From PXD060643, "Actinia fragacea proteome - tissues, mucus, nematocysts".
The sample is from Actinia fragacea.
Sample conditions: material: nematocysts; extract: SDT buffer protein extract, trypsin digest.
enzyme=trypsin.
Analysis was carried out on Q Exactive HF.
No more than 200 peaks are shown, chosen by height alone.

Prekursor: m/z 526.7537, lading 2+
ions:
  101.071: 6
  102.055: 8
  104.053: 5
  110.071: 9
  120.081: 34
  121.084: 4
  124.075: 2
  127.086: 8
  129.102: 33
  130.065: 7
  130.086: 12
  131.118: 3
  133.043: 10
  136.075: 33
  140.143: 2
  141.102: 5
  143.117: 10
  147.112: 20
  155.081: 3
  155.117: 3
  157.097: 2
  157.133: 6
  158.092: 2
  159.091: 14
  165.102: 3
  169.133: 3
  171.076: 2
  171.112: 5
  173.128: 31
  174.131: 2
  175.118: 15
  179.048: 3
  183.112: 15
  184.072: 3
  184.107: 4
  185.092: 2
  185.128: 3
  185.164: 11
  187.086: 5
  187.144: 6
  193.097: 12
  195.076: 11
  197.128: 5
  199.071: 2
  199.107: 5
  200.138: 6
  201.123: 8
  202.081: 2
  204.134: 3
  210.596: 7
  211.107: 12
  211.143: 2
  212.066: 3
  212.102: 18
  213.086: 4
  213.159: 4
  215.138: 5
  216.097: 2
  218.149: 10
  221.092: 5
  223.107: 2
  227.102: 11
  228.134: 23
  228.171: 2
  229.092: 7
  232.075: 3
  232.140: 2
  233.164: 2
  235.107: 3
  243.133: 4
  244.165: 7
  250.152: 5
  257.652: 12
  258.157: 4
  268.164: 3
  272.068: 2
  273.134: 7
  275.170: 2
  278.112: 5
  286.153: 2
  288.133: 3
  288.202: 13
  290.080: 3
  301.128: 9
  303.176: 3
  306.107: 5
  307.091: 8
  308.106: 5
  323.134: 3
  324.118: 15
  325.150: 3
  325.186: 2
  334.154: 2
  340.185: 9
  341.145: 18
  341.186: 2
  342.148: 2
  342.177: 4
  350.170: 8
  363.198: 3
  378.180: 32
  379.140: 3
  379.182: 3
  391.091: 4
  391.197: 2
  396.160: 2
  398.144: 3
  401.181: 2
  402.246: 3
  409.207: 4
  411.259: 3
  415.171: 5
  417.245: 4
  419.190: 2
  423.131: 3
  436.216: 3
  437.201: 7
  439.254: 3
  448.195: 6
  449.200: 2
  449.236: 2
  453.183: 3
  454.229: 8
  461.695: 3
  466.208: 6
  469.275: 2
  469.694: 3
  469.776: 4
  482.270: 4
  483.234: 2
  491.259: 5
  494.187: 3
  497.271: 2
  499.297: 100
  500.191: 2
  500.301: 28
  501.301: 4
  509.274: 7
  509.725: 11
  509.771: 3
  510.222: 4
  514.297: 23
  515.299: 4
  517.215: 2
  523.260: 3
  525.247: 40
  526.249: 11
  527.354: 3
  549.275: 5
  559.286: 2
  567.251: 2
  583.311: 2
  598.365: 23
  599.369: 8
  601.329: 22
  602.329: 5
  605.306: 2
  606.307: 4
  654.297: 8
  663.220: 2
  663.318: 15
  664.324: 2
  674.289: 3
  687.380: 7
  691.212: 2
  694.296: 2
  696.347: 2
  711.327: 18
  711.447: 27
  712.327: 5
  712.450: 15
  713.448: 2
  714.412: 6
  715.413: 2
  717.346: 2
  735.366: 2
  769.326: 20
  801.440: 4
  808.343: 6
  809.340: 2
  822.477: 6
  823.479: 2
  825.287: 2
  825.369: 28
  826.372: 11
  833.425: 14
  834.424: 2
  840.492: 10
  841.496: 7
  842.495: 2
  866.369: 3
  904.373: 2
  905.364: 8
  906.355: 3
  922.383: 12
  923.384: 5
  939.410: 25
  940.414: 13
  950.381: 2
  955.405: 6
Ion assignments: y1 +K (147.112), y2 +A (218.149), y3 +C[Carbamidomethyl] (378.180), y5 +WF (711.327), y6 +N (825.369), y7 +N (939.410), b2 +IN (228.134), b3 +N (342.177), y1-H2O (129.102), y1-NH3 (130.086), y2-NH3 (201.123), y5-NH3 (694.296), y6-NH3 (808.343), y7-NH3 (922.383), y7-NH3++ (461.695), b2-NH3 (211.107), b3-NH3 (325.150), a2 (200.138), int(FC[Carbamidomethyl]A) (379.140), int(NNW) (415.171), int(NWF) (448.195), int(WFC[Carbamidomethyl]) (494.187), imm(F) (120.081), imm(C(cam)) (133.043), imm(W) (159.091), imm(F) isotope (121.084), y3 isotope (379.182), int(NWF) isotope (449.200), y5 isotope (712.327), y6-NH3 isotope (809.340), y6 isotope (826.372), y7-NH3 isotope (923.384), y7 isotope (940.414)
What it could be: {"INNWFC[Carbamidomethyl]AK": "almost certain, 99%"}
Modified residues: carbamidomethylation on C6
Theoretical neutral mass: 1051.4909 Da
Precursor error: +1.8 ppm
Bond coverage: 6 of 7
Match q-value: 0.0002
From protein: MAM and LDL-receptor class A domain-containing protein 2-like (LOC116297172, A0A6P8I808)
Residues: 9125-9132
Stretches of unproven order: W4-F5
Apparently also in the isolation window: NPELVPGIGR [z=2] - y1 (175.118), b2 (212.102), y2 (232.140), b3 (341.145), y4 (402.246), b4 (454.229), y5 (499.297), y6 (598.365), y7 (711.447), y8 (840.492)